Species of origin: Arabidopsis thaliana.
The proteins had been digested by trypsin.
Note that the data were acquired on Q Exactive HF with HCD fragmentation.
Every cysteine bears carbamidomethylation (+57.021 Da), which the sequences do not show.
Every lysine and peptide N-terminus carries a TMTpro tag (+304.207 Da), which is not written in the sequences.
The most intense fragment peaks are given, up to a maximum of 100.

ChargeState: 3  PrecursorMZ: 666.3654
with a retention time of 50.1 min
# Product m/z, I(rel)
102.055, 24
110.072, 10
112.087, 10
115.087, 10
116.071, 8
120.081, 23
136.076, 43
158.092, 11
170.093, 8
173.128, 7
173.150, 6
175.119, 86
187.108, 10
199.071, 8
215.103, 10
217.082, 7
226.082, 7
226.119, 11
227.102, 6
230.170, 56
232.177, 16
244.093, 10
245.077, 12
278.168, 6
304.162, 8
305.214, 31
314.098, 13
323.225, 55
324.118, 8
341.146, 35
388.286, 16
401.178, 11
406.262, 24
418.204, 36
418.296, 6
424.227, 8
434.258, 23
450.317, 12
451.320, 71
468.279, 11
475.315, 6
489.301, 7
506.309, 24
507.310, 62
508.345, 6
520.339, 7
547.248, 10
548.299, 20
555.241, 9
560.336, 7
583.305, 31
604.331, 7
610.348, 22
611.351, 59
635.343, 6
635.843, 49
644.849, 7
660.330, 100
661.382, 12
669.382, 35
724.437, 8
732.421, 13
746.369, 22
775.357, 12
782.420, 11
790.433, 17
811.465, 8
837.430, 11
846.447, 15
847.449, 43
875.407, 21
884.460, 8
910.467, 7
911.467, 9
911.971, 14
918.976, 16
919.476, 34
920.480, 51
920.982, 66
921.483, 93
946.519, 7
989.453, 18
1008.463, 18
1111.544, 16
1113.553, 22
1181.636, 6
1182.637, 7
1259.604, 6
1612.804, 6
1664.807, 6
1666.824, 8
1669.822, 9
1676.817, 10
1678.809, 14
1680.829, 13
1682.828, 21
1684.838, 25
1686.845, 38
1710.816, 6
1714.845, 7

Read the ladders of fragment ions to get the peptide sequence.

Charge 3+ and m/z 666.3654 put the neutral mass of the precursor at 1996.074 Da.

y series, C-terminal end first, starting from the mass of water plus a proton (19.018):
y1 175.119: +156.101 = R
y2 304.162: +129.043 = E
y3 418.204: +114.042 = N
y4 547.248: +129.044 = E
y5 660.330: +113.082 = L/I
y6 775.357: +115.027 = D
What remains between the final y ion and the whole peptide (MH+)? 1221.72 = a gap, left open

b series | from N-terminus | start H+ (1.007):
b1 434.258: +433.251 = E with the terminal +304.21
b2 548.299: +114.041 = N
b3 661.382: +113.083 = L/I
b4 790.433: +129.051 = E

Between the cleavages of b 790.433 and y 775.357, by the precursor mass: 432.30 = K(+304.21)

ENIEKDIENER matches; calculated mass 1996.072 Da. Note that the steps do not separate L from I.

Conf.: 0.99
Peak assignments: 102.055 (imm. E); 112.087 (imm. R-NH3); 158.092 (y1-NH3); 175.119 (y1); 304.162 (y2); 305.214 (whole tag); 401.178 (y3-NH3); 406.262 (a1); 418.204 (y3); 434.258 (b1); 547.248 (y4); 548.299 (b2); 604.331 (y7(2+)); 660.330 (y5); 661.382 (b3); 669.382 (b6(2+)); 775.357 (y6); 782.420 (y10(2+)); 790.433 (b4)